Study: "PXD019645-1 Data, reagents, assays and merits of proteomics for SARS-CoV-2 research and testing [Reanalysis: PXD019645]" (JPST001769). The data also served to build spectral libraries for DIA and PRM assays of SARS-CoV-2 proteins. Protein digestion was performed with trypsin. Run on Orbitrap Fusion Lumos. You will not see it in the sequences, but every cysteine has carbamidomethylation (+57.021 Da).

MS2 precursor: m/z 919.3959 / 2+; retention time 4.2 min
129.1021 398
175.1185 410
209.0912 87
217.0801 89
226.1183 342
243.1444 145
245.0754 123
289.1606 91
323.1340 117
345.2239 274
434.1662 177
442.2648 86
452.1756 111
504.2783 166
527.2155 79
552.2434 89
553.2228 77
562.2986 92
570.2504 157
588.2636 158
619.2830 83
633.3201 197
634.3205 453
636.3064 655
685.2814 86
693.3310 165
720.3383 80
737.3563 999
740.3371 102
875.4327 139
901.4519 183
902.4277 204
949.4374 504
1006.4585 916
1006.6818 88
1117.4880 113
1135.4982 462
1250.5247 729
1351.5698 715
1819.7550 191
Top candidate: EDNKTDEGPDTPSYNR 99%
Mods: none; Calculated mass: 1836.7762 Da; Precursor error: +0.6 ppm; Backbone bonds with an ion: 11 of 15; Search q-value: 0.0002
Peak labels: 175.1185: y1; 289.1606: y2; 636.3064: y5; 737.3563: y6; 949.4374: y8; 1006.4585: y9; 1135.4982: y10; 1250.5247: y11; 1351.5698: y12; 740.3371: y13(2+); 245.0754: b2; 588.2636: b5; 619.2830: y5-NH3; 1117.4880: y10-H2O; 570.2504: b5-H2O; 685.2814: b6-H2O; 217.0801: a2; 243.1444: internal-NK